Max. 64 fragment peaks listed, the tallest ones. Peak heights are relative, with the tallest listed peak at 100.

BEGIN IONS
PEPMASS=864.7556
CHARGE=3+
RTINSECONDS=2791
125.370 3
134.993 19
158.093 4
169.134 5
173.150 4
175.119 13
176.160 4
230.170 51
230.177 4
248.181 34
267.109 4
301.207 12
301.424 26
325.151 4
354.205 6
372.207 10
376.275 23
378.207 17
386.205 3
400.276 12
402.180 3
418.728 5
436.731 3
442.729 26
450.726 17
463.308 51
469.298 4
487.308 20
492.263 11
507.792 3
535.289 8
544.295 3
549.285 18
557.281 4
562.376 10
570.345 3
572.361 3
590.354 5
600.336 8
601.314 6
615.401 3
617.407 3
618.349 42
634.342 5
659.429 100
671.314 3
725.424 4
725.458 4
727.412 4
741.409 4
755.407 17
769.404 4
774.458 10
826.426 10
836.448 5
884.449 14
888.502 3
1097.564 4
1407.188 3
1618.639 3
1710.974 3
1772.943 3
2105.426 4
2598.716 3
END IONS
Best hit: [TMT6plex]-AVSMHEVNMEM[Oxidation]AENDPVSK[TMT6plex] (confidence 0.55); or [TMT6plex]-AVSMHEVNM[Oxidation]EMAENDPVSK[TMT6plex] (confidence 0.45)
Positional isomers that this scan does not fully resolve.
Neutral mass: 2591.245 Da
Interpreted peaks for the first candidate: {"376.275": "y1", "463.308": "y2", "562.376": "y3", "659.429": "y4", "774.458": "y5", "888.502": "y6", "301.207": "b1", "400.276": "b2", "487.308": "b3", "618.349": "b4", "755.407": "b5", "378.207": "b5^2", "884.449": "b6", "442.729": "b6^2", "492.263": "b7^2", "1097.564": "b8", "549.285": "b8^2", "469.298": "b3-H2O", "600.336": "b4-H2O", "590.354": "a4", "727.412": "a5", "267.109": "int. HE", "230.170": "intact tag"}

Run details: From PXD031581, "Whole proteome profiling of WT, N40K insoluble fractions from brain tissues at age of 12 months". The biological source of the sample is Mus musculus. Conditions of this sample: run type: fraction series; material: hippocampus; time: 12 months of age; extract: RIPA-insoluble fraction (8 M urea, 2% SDS); tmt mix: wild type and N40K transgenic; fraction: 35. Digested with trypsin. Run on Q Exactive HF, fragmented with HCD.